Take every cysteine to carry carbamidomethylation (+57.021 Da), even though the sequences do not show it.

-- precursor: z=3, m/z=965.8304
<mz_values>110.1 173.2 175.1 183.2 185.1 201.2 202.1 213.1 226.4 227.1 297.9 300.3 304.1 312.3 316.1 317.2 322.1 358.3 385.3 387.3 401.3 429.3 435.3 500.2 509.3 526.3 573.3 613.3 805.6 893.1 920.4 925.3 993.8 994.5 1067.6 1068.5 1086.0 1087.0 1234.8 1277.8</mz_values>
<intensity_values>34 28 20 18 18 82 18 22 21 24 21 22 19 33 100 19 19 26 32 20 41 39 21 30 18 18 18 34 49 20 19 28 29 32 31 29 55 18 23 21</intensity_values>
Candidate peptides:
#1 AEDIALLPSHPQW[+31.9898]QPIFDTYGVLPR, probability 80%
#2 none of these, probability 20%
Marked peaks:
  175.1 y1
  385.3 y3
  805.6 y7
  920.4 y8
  1067.6 y9
  1277.8 y11
  925.3 y15^2
  993.8 y16^2
  201.2 b2
  316.1 b3
  429.3 b4
  500.2 b5
  613.3 b6
  183.2 b2-18
  173.2 a2
  401.3 a4
  110.1 Imm-H

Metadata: Biological source: Salmonella phage SPN3US. The proteins underwent trypsin digestion. Run on Orbitrap Fusion Lumos. Low-resolution MS/MS; allow 0.5 m/z on fragment masses.